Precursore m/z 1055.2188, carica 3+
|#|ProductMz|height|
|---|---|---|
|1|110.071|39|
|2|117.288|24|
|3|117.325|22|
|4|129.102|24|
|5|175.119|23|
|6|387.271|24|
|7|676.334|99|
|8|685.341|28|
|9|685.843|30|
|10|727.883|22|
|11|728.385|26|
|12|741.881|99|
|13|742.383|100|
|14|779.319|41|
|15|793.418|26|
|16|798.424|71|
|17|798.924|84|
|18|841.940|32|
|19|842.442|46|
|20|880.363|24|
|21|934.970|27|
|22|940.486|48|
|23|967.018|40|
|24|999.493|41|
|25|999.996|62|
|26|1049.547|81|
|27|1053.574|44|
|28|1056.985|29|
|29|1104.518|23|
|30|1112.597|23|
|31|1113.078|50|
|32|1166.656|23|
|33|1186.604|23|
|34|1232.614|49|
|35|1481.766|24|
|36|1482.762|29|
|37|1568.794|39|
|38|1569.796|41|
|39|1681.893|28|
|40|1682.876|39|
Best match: ETTGTRSEELKHILSGEEIIFYQDLVR (high)
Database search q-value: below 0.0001
Precursor neutral mass: 3162.635 Da
Stretches of unproven order: E1-L10, G16-E17, Y22-D24, L25-V26
Fragment ions:
110.071 → imm H
175.119 → y1
387.271 → y3
676.334 → b12-H2O^2
685.341 → b12^2
685.843 → b12^2 iso1
741.881 → b13^2
742.383 → b13^2 iso1
793.418 → y6
798.424 → b14^2
798.924 → b14^2 iso1
841.940 → b15^2
842.442 → b15^2 iso1
934.970 → b17^2
940.486 → y7
999.493 → b18^2
999.996 → b18^2 iso1
1049.547 → prec-NH3^3
1053.574 → y8
1104.518 → b10
1166.656 → y9
1232.614 → b11
1481.766 → y12
1482.762 → b13
1568.794 → y13
1569.796 → y13 iso1
1681.893 → y14
1682.876 → b15

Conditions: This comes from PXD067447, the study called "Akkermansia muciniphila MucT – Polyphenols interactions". The sample was sourced from Akkermansia muciniphila ATCC BAA-835. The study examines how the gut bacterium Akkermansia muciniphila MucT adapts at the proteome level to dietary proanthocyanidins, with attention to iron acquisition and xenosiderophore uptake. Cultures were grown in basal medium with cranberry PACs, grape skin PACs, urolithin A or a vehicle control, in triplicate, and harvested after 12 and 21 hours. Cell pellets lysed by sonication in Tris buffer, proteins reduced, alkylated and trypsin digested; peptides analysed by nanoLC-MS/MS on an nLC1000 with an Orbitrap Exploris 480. Sample conditions: strain: MucT (ATCC BAA-835); material: cells; medium: basal medium; treatment: vehicle control; time: 21 h. Protease used: trypsin. Instrument and fragmentation method: Orbitrap Exploris 480, HCD.